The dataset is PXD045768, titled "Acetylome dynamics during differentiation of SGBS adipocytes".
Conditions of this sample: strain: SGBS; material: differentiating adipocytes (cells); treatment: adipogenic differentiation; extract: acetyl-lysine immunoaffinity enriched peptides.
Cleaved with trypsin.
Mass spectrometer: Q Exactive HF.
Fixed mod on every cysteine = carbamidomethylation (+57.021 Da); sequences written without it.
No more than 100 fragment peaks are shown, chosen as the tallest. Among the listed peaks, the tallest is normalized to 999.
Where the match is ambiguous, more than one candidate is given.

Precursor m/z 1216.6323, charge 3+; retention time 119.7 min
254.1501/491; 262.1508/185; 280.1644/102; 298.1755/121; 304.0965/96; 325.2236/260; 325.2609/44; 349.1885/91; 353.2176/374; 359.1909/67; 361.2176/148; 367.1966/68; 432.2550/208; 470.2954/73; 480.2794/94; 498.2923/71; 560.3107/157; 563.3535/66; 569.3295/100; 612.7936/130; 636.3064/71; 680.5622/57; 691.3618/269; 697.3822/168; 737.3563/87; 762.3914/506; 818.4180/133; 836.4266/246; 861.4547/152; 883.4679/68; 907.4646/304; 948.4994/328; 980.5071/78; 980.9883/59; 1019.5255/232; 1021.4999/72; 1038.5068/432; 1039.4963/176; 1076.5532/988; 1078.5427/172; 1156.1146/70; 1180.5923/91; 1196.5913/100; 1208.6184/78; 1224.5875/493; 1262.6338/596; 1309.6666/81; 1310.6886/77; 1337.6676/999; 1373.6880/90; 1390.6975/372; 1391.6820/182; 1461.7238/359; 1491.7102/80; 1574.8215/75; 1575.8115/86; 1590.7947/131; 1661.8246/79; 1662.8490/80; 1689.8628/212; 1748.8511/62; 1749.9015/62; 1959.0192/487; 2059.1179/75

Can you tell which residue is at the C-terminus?
Arginine [R].

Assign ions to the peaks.
y2 = 262.15; y3 = 361.22; y4 = 432.26; y5 = 560.31; y6 = 691.36; y7 = 762.39; y8 = 861.45; y9 = 948.50; y10 = 1019.53; y11 = 1076.55; y12 = 1262.63; y13 = 1390.70; y14 = 1461.72; y15 = 1574.82; y16 = 1661.82; y17 = 1748.85; y19 = 1959.02; y23²⁺ = 1156.11; b6 = 636.31; b7 = 737.36; b8 = 836.43; b9 = 907.46; b10 = 1038.51; b11 = 1224.59; b11²⁺ = 612.79; b12 = 1337.67; b15 = 1590.79; b16 = 1689.86; y13-NH3 = 1373.69; b8-H2O = 818.42; a11 = 1196.59; a12 = 1309.67; int(PGV) = 254.15; int(PLS-H2O) = 280.16; int(PLS) = 298.18; int(PGVV) = 353.22; int(SSLA) = 359.19; int(PLSSL) = 498.29; int(PGVVPL) = 563.35; int(PLSSLA) = 569.33; y15 isotope = 1575.81

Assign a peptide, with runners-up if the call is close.
ALEQGHTVAMWIPGVVPLSSLAQWGASVAMQAVSR
Confidence: 0.99
Not ruled out: n/a

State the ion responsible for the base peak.
The signal at m/z 1337.6676 corresponds to b12, namely the first 12 residues (ALEQGHTVAMWI), charge 1+.

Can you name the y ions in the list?
y2, y3, y4, y5, y6, y7, y8, y9, y10, y11, y12, y13, y14, y15, y16, y17, y19 and y23.